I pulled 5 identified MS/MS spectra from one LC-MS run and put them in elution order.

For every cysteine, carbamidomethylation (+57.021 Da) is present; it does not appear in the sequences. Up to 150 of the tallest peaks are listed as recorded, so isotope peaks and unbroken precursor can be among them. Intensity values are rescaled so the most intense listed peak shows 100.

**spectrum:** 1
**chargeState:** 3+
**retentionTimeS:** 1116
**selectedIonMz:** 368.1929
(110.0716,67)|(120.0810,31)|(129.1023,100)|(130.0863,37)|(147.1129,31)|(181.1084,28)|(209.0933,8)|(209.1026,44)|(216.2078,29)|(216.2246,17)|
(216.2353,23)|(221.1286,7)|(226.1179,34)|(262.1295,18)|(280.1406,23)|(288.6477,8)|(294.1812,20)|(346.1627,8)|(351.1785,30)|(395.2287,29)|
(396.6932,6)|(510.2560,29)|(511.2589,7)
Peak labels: imm H = 110.0716; imm F = 120.0810; y1-H2O = 129.1023; y1-NH3 = 130.0863; y1 = 147.1129; a2 = 181.1084; b2 = 209.1026; b3-H2O = 262.1295; b3 = 280.1406; b6-NH3++ = 288.6477; y2 = 294.1812; b7-NH3++ = 346.1627; b4 = 351.1785; y3 = 395.2287; y4 = 510.2560; y4 13C = 511.2589
Suggested sequence: HAAANKDTFK (99%)
Monoisotopic mass: 1101.5567 Da
Protein match: Large ribosomal subunit protein uL10 (rplJ, B9L7J4)
Protein positions: 93-102

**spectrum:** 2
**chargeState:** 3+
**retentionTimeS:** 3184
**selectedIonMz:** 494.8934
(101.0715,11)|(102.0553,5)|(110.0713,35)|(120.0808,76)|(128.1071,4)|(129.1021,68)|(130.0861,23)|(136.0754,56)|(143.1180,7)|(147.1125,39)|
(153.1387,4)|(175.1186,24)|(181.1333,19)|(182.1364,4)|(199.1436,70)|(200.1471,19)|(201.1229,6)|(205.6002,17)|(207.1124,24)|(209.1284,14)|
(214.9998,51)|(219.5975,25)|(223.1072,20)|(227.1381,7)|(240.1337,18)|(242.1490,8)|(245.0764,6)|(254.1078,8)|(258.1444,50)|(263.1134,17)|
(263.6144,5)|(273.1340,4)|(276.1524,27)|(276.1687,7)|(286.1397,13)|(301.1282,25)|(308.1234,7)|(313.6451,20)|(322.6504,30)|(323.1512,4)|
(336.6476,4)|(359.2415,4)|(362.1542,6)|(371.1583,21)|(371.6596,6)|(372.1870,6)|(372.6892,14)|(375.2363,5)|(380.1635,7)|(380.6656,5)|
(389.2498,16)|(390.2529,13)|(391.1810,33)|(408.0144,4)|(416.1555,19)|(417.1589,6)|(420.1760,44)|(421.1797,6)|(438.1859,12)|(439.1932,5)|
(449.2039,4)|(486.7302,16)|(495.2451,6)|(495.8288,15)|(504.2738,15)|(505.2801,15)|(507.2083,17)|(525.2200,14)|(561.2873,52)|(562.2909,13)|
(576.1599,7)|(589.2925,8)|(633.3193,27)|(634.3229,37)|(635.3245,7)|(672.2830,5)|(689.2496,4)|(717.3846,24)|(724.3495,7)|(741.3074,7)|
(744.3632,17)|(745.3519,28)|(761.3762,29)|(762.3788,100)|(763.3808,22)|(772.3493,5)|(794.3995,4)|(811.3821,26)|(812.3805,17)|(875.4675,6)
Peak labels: imm E = 102.0553; imm H = 110.0713; imm F = 120.0808; y1-H2O = 129.1021; y1-NH3 = 130.0861; imm Y = 136.0754; y1 = 147.1125; b3++ = 219.5975; internal-DE = 245.0764; b4-H2O++ = 254.1078; y2-H2O = 258.1444; b4++ = 263.1134; b4++ 13C = 263.6144; a2 = 273.1340; y2 = 276.1524; internal-GID = 286.1397; b2 = 301.1282; internal-SYG = 308.1234; b5++ = 336.6476; b6-H2O++ = 371.1583; b6-H2O++ 13C = 371.6596; b6++ = 380.1635; b6++ 13C = 380.6656; y3 = 391.1810; b3-H2O = 420.1760; b3-H2O 13C = 421.1797; b3 = 438.1859; b3 13C = 439.1932; y11+++ = 449.2039; b4-H2O = 507.2083; b4 = 525.2200; y5 = 561.2873; y5 13C = 562.2909; b5 = 672.2830; y6 = 724.3495; b6-H2O = 741.3074; y7 = 811.3821; y7 13C = 812.3805
Suggested sequence: HYHSFSYGIDEK (99%)
Monoisotopic mass: 1481.6575 Da
Protein match: Serine hydroxymethyltransferase (glyA, B9L9J3)
Protein positions: 134-145

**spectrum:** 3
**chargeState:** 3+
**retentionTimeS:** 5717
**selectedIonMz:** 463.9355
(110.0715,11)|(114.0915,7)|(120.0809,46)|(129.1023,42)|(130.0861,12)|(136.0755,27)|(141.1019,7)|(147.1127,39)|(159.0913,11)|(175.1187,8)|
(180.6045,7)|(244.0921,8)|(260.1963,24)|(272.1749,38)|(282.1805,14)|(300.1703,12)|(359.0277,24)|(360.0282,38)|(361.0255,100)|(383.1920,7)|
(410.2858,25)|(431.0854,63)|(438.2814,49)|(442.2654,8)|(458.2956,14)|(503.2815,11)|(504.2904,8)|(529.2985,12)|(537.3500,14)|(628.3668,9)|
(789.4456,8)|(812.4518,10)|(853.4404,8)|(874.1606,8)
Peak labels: imm F = 120.0809; y1-H2O = 129.1023; y1-NH3 = 130.0861; y1 = 147.1127; y2 = 260.1963; internal-PAI = 282.1805; a4 = 410.2858; b4 = 438.2814; y4 = 458.2956; b5 = 537.3500; y7-CH4SO = 789.4456; y7 = 853.4404
Suggested sequence: RPAIVTFM[+15.9949]PTIK (90%)
Monoisotopic mass: 1388.7850 Da
Protein match: Phosphate acyltransferase (plsX, B9L888)
Protein positions: 119-130

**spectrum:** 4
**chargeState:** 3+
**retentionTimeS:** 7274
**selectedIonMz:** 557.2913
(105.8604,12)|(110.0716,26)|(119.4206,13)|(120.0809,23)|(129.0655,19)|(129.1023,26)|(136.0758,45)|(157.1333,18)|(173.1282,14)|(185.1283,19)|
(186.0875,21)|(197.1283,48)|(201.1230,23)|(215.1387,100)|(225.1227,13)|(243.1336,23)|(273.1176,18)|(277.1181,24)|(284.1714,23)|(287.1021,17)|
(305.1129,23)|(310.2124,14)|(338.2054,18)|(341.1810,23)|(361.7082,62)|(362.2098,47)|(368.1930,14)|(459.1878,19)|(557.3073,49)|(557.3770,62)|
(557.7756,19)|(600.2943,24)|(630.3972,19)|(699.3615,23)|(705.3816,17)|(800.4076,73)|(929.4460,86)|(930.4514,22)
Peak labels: imm H = 110.0716; y1-H2O = 129.1023; internal-IA-CO = 157.1333; internal-SI-CO = 173.1282; internal-IA = 185.1283; internal-AN = 186.0875; internal-SI = 201.1230; a2 = 215.1387; b2-H2O = 225.1227; b2 = 243.1336; internal-ANS = 273.1176; y2 = 284.1714; b3-H2O = 338.2054; y5 = 600.2943; y6 = 699.3615; y7 = 800.4076; y8 = 929.4460; y8 13C = 930.4514
Suggested sequence: EIIANSIETVMNAHK (90%)
Monoisotopic mass: 1668.8505 Da
Protein match: Dihydroxy-acid dehydratase (ilvD, B9L6Y0)
Protein positions: 95-109

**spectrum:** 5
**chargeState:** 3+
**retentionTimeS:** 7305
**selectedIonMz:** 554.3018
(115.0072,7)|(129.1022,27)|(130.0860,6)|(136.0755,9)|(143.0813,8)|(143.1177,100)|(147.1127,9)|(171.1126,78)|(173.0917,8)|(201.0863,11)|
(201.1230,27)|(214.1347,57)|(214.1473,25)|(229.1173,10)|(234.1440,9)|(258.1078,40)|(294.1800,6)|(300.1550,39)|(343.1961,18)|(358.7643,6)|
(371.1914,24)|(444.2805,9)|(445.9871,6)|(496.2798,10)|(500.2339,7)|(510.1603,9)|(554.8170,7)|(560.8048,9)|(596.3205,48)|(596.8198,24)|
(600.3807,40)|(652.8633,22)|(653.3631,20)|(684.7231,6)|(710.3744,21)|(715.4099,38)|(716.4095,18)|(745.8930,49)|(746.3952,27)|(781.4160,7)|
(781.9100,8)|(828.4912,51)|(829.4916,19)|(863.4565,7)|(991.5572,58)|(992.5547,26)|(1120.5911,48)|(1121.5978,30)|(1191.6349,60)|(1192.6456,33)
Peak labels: y1-H2O = 129.1022; y1-NH3 = 130.0860; imm Y = 136.0755; internal-AA = 143.0813; a2 = 143.1177; y1 = 147.1127; b2 = 171.1126; internal-AE-CO = 173.0917; internal-AE = 201.0863; internal-LS = 201.1230; internal-DI = 229.1173; y2 = 234.1440; internal-AAD = 258.1078; internal-ADI = 300.1550; internal-AADI = 371.1914; y4 = 444.2805; y8++ = 496.2798; y9++ = 560.8048; y10++ = 596.3205; y10++ 13C = 596.8198; y5 = 600.3807; y11++ = 652.8633; y11++ 13C = 653.3631; y12++ = 710.3744; y6 = 715.4099; y6 13C = 716.4095; y13++ = 745.8930; y13++ 13C = 746.3952; y14++ = 781.4160; y7 = 828.4912; y7 13C = 829.4916; y8 = 991.5572; y8 13C = 992.5547; y9 = 1120.5911; y9 13C = 1121.5978; y10 = 1191.6349; y10 13C = 1192.6456
Suggested sequence: VAADIAEYLDRPLSK (99%)
Monoisotopic mass: 1659.8832 Da
Protein match: Ribose-phosphate pyrophosphokinase (prs, B9L802)
Protein positions: 14-28

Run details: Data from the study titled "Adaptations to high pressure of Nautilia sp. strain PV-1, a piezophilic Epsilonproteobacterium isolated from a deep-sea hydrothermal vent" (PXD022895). Sample: Nautilia sp. PV-1. Cells lysed in Laemmli buffer with sonication and urea, SDS-PAGE gel bands trypsin-digested, peptides desalted on a precolumn and separated on a 75 µm nano column; label-free spectral counting on Q Exactive HF with nanoelectrospray. Proteins were digested with trypsin. Analysis was carried out on Q Exactive HF.